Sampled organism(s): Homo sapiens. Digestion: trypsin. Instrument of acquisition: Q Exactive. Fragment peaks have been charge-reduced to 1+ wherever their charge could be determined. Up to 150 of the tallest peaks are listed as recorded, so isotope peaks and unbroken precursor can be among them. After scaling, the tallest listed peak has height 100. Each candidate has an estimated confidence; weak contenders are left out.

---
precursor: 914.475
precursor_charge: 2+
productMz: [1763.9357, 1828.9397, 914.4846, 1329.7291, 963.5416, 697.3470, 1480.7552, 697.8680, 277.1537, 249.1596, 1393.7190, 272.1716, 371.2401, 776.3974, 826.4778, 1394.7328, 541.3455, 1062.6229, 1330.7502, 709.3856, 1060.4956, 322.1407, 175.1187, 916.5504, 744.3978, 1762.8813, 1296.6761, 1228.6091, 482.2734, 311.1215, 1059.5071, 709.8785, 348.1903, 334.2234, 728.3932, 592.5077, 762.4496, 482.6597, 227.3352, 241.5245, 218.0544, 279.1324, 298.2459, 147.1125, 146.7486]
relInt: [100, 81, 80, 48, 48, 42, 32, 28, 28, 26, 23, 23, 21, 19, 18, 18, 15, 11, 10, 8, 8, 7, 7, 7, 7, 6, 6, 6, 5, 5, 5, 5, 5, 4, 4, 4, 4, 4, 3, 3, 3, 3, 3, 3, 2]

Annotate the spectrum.
175.1187  y1 +R
272.1716  y2 +P
371.2401  y3 +V
541.3455  y5 +AV
826.4778  y8 +EGV
963.5416  y9 +H
482.2734  y9²⁺
1062.6229  y10 +V
1296.6761  y12 +SM[Oxidation]
1393.7190  y13 +P
1480.7552  y14 +S
776.3974  y15²⁺ +A
277.1537  b2 +LY
348.1903  b3 +A
1329.7291  y13-CH4SO
744.3978  y15-CH4SO²⁺
249.1596  a2
322.1407  YAS internal
1394.7328  y13 isotope

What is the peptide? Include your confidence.
- LYASPSM[Oxidation]VHEGVAVVPR (secure, 99%)